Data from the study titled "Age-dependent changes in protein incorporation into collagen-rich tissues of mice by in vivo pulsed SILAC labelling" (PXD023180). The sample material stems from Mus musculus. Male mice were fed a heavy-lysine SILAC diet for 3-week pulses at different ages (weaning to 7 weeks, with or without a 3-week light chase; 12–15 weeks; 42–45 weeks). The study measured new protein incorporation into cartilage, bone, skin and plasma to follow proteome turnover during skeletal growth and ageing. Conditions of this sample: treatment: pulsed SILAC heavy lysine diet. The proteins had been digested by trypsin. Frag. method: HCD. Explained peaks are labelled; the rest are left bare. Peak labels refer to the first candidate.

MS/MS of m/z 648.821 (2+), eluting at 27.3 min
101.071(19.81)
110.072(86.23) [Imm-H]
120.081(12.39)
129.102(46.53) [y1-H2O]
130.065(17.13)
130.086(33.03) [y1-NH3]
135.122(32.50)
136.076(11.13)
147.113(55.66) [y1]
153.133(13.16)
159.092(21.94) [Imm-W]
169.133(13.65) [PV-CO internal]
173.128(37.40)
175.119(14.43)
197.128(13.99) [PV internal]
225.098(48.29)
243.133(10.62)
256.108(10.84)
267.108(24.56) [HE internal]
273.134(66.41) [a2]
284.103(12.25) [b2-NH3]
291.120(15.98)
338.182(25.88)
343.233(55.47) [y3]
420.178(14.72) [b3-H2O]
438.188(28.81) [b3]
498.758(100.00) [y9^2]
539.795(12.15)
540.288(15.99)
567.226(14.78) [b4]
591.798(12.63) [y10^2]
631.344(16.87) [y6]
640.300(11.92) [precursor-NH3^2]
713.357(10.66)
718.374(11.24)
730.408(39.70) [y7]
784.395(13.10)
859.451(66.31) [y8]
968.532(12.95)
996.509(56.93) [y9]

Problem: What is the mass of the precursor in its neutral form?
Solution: 1295.627 Da, the result of (m/z minus 1.00728) times 2.

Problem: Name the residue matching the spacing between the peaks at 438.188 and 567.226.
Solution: Peak-to-peak difference 129.038; matches glutamate (E), residue mass 129.043.

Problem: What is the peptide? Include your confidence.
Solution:
1. NWHEVNSSPVK: confident

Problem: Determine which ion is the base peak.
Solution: m/z 498.758 is labelled y9^2, which refers to the last 9 residues (HEVNSSPVK), charge 2+.

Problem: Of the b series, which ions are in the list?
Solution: b3 and b4.